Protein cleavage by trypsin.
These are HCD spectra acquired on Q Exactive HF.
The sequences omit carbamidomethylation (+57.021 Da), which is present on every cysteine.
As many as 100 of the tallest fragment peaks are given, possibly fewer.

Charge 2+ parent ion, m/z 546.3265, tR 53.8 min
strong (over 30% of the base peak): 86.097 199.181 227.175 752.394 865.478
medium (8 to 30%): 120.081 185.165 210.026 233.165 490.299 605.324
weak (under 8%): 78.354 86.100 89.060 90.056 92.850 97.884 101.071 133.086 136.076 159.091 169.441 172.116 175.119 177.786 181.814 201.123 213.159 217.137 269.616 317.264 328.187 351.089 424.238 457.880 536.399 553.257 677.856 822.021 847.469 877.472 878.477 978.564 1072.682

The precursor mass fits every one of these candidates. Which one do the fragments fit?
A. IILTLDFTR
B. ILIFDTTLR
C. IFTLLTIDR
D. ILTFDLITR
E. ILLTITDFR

Answer: B (ILIFDTTLR). The counts of b and y ions that match are 5 for A, 7 for B, 2 for C, 4 for D and 5 for E.

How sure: very strong
What each peak is: 86.097 = imm. L/I, 120.081 = imm. F, 175.119 = y1, 199.181 = a2, 227.175 = b2, 424.238 = y7-18^2+, 490.299 = y4, 605.324 = y5, 752.394 = y6, 847.469 = y7-18, 865.478 = y7, 978.564 = y8